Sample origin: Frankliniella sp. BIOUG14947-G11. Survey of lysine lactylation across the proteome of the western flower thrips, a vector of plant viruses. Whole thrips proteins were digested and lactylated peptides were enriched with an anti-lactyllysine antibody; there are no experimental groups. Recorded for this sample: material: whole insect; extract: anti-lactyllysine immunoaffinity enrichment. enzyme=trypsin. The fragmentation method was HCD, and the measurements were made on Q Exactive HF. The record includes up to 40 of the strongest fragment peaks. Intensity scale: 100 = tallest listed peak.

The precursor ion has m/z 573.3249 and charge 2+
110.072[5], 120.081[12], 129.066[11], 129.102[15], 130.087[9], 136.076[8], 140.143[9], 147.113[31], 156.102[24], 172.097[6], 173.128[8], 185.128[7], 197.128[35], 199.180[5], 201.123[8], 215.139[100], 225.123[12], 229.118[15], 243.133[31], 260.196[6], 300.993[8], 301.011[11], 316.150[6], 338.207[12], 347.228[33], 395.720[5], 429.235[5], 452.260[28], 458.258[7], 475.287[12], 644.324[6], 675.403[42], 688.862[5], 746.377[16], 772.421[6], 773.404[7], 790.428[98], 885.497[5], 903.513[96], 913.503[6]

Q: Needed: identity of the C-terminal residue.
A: The residue is lysine (K).

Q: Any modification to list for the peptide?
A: Yes, as follows: lactylation on K5.

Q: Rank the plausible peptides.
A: EILDK(+72.02)QSIK
Estimated confidence: 90%

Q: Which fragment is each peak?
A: y1-H2O+ at 129.102, y1-NH3+ at 130.087, y1+ at 147.113, SI-CO internal at 173.128, SI internal at 201.123, a2+ at 215.139, b2-H2O+ at 225.123, LD internal at 229.118, b2+ at 243.133, y2+ at 260.196, DK(+72.02) internal at 316.150, y5++ at 338.207, y3+ at 347.228, y6++ at 395.720, LDK(+72.02) internal at 429.235, y7++ at 452.260, y4-NH3+ at 458.258, y4+ at 475.287, y5+ at 675.403, y6-H2O+ at 772.421, y6-NH3+ at 773.404, y6+ at 790.428, y7-H2O+ at 885.497, y7+ at 903.513

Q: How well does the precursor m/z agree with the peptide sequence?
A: The calculated m/z is 573.3243, so the error is +1.1 ppm.

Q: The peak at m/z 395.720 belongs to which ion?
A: At m/z 395.720 the ion is y6++, which denotes the last 6 residues (DKQSIK), charge 2+.

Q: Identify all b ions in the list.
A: b2.